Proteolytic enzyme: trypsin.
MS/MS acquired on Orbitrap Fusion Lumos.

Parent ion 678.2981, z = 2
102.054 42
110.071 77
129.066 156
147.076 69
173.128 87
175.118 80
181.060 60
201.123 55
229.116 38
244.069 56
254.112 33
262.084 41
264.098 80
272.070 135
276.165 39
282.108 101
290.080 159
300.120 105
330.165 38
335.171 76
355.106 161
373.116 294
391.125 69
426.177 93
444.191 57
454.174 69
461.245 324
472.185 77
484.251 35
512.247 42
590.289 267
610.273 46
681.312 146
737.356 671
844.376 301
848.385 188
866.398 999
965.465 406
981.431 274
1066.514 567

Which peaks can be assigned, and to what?
mz,ion
175.118,y1 +R
276.165,y2 +T
461.245,y4 +GQ
590.289,y5 +E
737.356,y6 +F
866.398,y7 +E
965.465,y8 +V
1066.514,y9 +T
290.080,b2 +EC(cam)
391.125,b3 +T
848.385,y7-H2O
272.070,b2-H2O
373.116,b3-H2O
472.185,b4-H2O
102.054,a1
262.084,a2
173.128,int TV-CO
201.123,int TV
229.116,int VE
330.165,int TVE

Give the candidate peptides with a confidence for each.
EC(cam)TVEFEGQTR - very high, 99%

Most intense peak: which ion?
Assignment for m/z 866.398: y7, i.e. the last 7 residues (EFEGQTR), charge 1+.

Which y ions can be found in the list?
y1, y2, y4, y5, y6, y7, y8 and y9.

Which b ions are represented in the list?
b2 and b3.